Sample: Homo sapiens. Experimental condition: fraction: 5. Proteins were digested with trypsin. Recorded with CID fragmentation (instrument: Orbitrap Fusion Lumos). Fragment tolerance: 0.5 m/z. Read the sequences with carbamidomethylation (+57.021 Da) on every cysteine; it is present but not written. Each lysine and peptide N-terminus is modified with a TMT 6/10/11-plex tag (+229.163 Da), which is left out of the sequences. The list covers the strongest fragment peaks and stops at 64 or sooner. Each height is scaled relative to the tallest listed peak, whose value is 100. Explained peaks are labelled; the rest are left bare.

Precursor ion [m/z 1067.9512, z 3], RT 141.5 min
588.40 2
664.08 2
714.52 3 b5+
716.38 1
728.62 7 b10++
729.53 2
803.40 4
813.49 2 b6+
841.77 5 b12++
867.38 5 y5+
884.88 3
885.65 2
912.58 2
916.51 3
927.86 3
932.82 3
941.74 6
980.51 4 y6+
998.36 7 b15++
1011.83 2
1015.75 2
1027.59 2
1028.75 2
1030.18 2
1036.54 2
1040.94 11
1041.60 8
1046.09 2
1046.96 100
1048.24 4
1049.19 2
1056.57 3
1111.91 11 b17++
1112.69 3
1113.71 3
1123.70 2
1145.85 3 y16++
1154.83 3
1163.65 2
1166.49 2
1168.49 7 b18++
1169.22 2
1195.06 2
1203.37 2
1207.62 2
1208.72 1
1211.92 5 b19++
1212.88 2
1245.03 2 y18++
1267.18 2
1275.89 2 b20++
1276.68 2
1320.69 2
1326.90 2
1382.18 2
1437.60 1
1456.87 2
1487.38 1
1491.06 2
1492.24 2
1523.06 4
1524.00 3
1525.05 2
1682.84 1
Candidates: {"VGNLTVVGKEPESILQVLSQM[Oxidation]EK": "99%"}
Modified residues: oxidation on M21; Calculated monoisotopic mass: 3200.8299 Da; Precursor error: +0.6 ppm; Matched intensity: 22%; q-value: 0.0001; From protein: Aspartate aminotransferase, cytoplasmic (GOT1, P17174); Residues: 268-290; Organism: Homo sapiens